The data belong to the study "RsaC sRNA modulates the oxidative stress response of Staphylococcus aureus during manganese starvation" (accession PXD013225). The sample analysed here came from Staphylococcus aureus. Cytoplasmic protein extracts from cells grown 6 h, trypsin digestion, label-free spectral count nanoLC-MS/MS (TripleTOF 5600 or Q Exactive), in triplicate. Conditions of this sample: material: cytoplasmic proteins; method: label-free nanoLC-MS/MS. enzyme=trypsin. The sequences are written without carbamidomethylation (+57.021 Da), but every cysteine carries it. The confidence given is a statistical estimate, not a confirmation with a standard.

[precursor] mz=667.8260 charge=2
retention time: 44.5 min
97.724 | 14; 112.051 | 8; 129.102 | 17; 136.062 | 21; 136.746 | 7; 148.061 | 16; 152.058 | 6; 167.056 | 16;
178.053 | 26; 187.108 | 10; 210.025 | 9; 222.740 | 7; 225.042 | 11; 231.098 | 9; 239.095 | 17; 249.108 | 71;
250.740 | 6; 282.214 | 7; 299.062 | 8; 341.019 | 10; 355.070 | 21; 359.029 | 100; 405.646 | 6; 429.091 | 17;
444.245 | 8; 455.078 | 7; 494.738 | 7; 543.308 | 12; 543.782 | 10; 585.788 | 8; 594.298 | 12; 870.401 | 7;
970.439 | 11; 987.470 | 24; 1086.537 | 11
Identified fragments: y1 (148.061), y2 (249.108), b2 (187.108), b4 (444.245), b5 (543.308), b9 (987.470), b10 (1086.537), b11²⁺ (594.298), y2-H2O (231.098), b9-NH3 (970.439), b11-NH3²⁺ (585.788)
What it could be:
- VSEKVDQSNVTE (99%)
Chemical formula: C54H91N15O24; Monoisotopic mass: 1333.6361 Da; Intensity explained: 34%; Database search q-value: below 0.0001; Precursor neutral mass: 1333.637 Da; Order taken from the database: V1-S2, E3-K4, D6-N9